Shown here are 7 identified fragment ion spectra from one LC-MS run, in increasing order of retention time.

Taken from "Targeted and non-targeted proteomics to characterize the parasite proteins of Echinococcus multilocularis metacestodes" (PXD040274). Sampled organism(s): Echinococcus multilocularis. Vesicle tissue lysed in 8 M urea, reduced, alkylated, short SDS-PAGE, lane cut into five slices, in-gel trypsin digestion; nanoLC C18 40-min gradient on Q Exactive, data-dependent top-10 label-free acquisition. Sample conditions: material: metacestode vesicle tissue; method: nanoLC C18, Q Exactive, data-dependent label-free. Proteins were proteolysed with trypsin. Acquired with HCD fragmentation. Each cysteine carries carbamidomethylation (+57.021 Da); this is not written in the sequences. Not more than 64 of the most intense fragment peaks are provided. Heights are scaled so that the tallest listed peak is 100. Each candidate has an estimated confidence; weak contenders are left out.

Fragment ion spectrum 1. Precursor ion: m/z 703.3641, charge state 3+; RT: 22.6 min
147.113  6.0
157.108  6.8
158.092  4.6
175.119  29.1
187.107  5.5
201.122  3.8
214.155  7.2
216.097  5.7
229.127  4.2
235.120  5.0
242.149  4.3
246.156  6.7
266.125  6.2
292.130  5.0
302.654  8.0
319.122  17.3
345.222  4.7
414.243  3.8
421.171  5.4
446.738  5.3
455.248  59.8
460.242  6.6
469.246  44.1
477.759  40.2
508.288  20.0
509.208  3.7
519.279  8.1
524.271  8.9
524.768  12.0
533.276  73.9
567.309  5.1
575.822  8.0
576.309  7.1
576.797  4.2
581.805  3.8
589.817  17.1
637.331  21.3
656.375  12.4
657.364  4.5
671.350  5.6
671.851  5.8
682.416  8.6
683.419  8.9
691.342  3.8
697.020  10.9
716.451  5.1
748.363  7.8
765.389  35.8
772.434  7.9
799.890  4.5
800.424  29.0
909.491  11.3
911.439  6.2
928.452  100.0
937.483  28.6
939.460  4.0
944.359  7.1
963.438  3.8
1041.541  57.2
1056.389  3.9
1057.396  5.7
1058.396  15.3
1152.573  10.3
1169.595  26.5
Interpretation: RKEIESGHQIYQEYVAR isolated at M+2
Reliability: 99%
Bonds covered: 13 of 16
Precursor neutral mass: 2107.070 Da (M+2 peak)
Residues the ladder does not order: R1-K2, I4-E5, S6-G7
Ions assigned: 928.452 y7, 533.276 b9++, 1041.541 y8, 469.246 b8++, 765.389 y6, 175.119 y1, 800.424 b7, 937.483 b8, 1169.595 y9, 637.331 y5, 508.288 y4, 589.817 b10++, 656.375 b5, 524.768 b9-NH3++, 909.491 a8, 697.020 p-NH3+++, 1152.573 y9-NH3, 524.271 b9-H2O++, 772.434 a7, 748.363 y6-NH3, 214.155 internal-QI-CO, 157.108 y1-H2O, 246.156 y2, 460.242 b8-H2O++, 911.439 y15++, 266.125 internal-HQ, 671.851 b11++ M+1, 671.350 b11++, 421.171 internal-YQE, 292.130 internal-YQ, 345.222 y3, 158.092 y1-NH3, 242.149 internal-QI, 229.127 y2-NH3, 414.243 b3

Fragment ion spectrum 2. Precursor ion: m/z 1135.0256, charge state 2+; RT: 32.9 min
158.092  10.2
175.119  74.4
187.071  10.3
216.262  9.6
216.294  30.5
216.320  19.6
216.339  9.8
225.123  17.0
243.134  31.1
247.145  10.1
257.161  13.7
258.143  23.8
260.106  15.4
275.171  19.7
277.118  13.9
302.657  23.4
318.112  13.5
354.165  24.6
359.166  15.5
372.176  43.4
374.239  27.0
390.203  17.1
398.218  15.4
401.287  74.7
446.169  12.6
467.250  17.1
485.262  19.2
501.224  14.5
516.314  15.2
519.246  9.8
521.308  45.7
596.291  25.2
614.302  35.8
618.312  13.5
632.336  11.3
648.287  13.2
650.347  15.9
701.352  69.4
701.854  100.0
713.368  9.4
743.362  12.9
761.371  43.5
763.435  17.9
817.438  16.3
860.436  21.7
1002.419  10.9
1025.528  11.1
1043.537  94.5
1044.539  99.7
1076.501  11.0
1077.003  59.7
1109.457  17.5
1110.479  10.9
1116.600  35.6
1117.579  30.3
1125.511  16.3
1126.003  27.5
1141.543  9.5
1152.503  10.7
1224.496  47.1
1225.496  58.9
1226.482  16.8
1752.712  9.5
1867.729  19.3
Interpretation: DAMQYAADSRDPETAEDLLR isolated at M+2
Reliability: 90%
Bonds covered: 10 of 19
Precursor neutral mass: 2268.037 Da (M+2 peak)
Residues the ladder does not order: Y5-D8, S9-D11, P12-E13, T14-E16
Ions assigned: 701.854 y12++ M+1, 1044.539 y9 M+1, 1043.537 y9, 401.287 y3, 175.119 y1, 701.352 y12++, 1077.003 y19++ M+1, 1225.496 b11 M+1, 1224.496 b11, 1126.003 p-NH3++ M+1, 1125.511 p-NH3++, 817.438 y7, 359.166 internal-DSR, 516.314 y4, 318.112 b3, 446.169 b4, 1025.528 y9-H2O, 1076.501 y19++, 187.071 b2, 158.092 y1-NH3, 1141.543 y10-NH3

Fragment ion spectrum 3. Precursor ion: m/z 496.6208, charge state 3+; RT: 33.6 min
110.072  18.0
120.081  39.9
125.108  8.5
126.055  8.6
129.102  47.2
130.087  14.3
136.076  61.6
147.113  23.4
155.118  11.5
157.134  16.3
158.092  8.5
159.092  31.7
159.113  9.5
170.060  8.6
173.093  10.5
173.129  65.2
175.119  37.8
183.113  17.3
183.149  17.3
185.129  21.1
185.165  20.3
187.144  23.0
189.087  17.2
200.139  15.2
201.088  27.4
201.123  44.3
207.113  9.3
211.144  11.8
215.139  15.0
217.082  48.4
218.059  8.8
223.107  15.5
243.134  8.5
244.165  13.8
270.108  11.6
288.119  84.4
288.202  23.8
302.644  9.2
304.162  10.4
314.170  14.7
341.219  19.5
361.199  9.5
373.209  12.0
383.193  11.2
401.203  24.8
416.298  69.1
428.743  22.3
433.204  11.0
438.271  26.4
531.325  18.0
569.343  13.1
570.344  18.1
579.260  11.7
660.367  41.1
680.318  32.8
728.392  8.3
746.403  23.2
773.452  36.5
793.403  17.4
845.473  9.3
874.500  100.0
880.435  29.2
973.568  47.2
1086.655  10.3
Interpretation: LSEALVTIEDLRK isolated at M+1
Reliability: 99%
Bonds covered: 9 of 12
Precursor neutral mass: 1486.841 Da (M+1 peak)
Residues the ladder does not order: L1-S2, E3-A4, L11-R12
Ions assigned: 874.500 y7, 288.119 internal-SEA, 416.298 y3, 173.129 a2, 973.568 y8, 129.102 y1-H2O, 201.123 b2, 660.367 y5, 773.452 y6, 401.203 b4, 147.113 y1, 428.743 y7-H2O++, 570.344 y10-H2O++, 531.325 y4, 183.113 b2-H2O, 200.139 y3-NH3++, 314.170 internal-EAL, 130.087 y1-NH3, 373.209 a4, 270.108 internal-SEA-H2O, 383.193 b4-H2O, 1086.655 y9

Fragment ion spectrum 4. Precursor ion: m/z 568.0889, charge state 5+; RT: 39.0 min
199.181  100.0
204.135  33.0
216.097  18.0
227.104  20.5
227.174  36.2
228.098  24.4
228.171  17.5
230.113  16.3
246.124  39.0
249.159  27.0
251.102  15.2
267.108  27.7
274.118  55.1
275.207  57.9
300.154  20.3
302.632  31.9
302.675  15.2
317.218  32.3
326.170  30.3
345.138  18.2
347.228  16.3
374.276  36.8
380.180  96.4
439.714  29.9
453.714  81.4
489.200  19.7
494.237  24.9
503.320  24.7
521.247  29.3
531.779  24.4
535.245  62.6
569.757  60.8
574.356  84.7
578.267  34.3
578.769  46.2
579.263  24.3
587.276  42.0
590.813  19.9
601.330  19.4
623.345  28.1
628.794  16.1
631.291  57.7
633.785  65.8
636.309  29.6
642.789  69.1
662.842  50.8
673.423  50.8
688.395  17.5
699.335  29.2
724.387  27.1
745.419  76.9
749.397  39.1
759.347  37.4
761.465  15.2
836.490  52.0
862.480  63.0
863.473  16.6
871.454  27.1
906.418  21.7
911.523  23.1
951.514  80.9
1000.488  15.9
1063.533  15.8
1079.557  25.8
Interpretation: HENLHQFYSQLIGSTQDYVAEVKK isolated at M+2
Reliability: 99%
Bonds covered: 19 of 23
Precursor neutral mass: 2835.408 Da (M+2 peak)
Residues the ladder does not order: H1-E2, N3-L4, G13-S14
Ions assigned: 199.181 internal-LI-CO, 380.180 b6++, 574.356 y5, 453.714 b7++, 951.514 y8, 642.789 b10++, 633.785 b10-H2O++, 535.245 b8++, 569.757 b9-H2O++, 275.207 y2, 631.291 b5, 836.490 y7, 662.842 y12++, 673.423 y6, 578.769 b9++, 759.347 b6, 374.276 y3, 227.174 internal-LI, 699.335 b11++, 267.108 b2, 1079.557 y9, 494.237 b4, 503.320 y4, 531.779 y9-NH3++, 906.418 b7, 300.154 internal-VAE, 590.813 y10++, 345.138 internal-TQD, 216.097 internal-SQ, 228.171 internal-VK, 230.113 internal-TQ, 251.102 internal-YS

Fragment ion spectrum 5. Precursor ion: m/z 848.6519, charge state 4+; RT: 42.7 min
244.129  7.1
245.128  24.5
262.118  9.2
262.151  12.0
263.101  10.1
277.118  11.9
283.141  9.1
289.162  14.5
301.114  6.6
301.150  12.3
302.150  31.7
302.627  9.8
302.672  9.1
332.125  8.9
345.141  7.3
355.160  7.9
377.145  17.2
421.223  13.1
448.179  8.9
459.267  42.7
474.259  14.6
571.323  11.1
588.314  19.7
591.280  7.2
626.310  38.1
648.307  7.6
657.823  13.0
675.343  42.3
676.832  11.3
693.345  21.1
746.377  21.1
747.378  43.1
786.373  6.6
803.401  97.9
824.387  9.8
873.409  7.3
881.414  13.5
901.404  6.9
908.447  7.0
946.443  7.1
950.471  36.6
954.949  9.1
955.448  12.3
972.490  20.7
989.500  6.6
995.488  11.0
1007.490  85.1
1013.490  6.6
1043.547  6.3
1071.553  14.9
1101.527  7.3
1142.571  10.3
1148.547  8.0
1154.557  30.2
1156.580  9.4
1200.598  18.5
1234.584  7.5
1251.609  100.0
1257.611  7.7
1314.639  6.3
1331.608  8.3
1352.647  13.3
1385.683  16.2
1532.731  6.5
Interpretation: VGSEAFRPQVEGGAFDNFETPFGFGASEGINR isolated at M+2
Reliability: 99%
Bonds covered: 24 of 31
Precursor neutral mass: 3390.578 Da (M+2 peak)
Residues the ladder does not order: V1-S3, E4-F6, P8-Q9, G29-I30, N31-R32
Ions assigned: 1251.609 y12, 803.401 y8, 1007.490 y10, 747.378 b7, 459.267 y4, 675.343 y6, 626.310 y12++, 950.471 y9, 302.150 internal-PFG, 1154.557 y11, 245.128 internal-PF, 693.345 b14++, 746.377 y7, 972.490 b9, 588.314 y5, 1200.598 b11, 377.145 internal-FDN, 1385.683 b14, 1071.553 b10, 289.162 y2, 881.414 b17++, 1352.647 y13, 657.823 b13++, 955.448 b18++ M+1, 277.118 internal-FE, 676.832 y13++, 263.101 internal-FD, 824.387 b16++, 262.118 internal-NF, 954.949 b18++, 355.160 b4-H2O, 1257.611 b12, 1234.584 y12-NH3, 345.141 internal-GSEA, 591.280 b6, 946.443 b18-NH3++, 244.129 b3, 786.373 y8-NH3, 1532.731 b15, 1314.639 b13

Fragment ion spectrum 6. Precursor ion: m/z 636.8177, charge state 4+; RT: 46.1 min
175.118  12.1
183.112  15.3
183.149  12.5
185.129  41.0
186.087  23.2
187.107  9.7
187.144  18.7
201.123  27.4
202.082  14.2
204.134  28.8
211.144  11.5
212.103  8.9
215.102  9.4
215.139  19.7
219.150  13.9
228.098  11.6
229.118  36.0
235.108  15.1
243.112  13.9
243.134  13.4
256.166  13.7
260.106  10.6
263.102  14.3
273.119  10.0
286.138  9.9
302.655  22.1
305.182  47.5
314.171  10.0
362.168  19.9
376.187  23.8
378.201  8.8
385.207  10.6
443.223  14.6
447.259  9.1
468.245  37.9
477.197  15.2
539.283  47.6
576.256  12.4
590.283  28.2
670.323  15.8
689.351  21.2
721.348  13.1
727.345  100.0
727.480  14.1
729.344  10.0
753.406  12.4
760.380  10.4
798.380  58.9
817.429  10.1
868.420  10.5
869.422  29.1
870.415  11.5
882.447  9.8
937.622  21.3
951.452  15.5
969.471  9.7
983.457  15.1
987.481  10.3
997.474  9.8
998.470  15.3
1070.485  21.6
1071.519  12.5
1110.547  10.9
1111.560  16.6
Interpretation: LDFVDVATGSLGQGLSNAAGMAYTGK isolated at M+1
Reliability: 99%
Bonds covered: 14 of 25
Precursor neutral mass: 2543.242 Da (M+1 peak)
Residues the ladder does not order: L1-D2, V4-D5, A7-L15, G25-K26
Ions assigned: 727.345 y7, 798.380 y8, 539.283 y5, 305.182 y3, 468.245 y4, 229.118 b2, 869.422 y9, 204.134 y2, 590.283 b5, 201.123 a2, 376.187 b3, 186.087 internal-GQ, 1070.485 y11, 689.351 b6, 670.323 y6, 477.197 internal-DFVD, 235.108 internal-AY, 983.457 y10, 263.102 internal-DF, 202.082 internal-SN, 260.106 internal-AGM, 385.207 internal-VDVA, 987.481 b10-H2O, 273.119 internal-SNA, 314.171 internal-VDV, 286.138 internal-DVA, 187.107 y2-NH3, 215.102 internal-VD

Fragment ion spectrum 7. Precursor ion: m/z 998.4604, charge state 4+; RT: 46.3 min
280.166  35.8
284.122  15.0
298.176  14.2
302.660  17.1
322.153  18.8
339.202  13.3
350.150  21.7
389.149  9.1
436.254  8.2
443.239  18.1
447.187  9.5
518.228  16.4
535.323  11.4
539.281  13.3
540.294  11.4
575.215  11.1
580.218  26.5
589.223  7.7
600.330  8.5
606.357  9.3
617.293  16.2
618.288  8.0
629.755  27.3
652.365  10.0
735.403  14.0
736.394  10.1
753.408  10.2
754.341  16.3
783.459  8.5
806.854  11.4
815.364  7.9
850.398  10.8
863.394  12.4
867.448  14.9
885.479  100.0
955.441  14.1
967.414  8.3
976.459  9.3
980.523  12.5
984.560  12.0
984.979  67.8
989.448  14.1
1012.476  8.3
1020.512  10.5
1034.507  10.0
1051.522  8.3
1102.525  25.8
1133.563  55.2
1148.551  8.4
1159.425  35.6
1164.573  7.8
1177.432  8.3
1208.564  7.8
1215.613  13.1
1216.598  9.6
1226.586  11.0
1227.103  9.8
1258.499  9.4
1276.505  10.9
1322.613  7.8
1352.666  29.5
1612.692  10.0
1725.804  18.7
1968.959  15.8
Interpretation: IDCADNGDGSATVVYWPTVPGEYAVHILCNDENIPK isolated at M+1
Reliability: 90%
Bonds covered: 13 of 35
Precursor neutral mass: 3989.812 Da (M+1 peak)
Residues the ladder does not order: I1-C3, A4-D5, N6-T12, V14-Y15, P17-T18, P20-V25, C29-D31, E32-K36
Ions assigned: 984.979 y17++, 1133.563 y20++, 280.166 internal-PTV-H2O, 1159.425 b12-H2O, 1352.666 y11, 1102.525 y9, 518.228 internal-PGEYA, 617.293 internal-PGEYAV, 1968.959 y17, 284.122 internal-PGE, 298.176 internal-PTV, 989.448 y8, 1215.613 y10, 575.215 b5, 1226.586 y21++, 1276.505 b13, 1034.507 y18++, 447.187 internal-PGEY, 1258.499 b13-H2O, 976.459 y17-NH3++, 389.149 b3, 600.330 y5, 1177.432 b12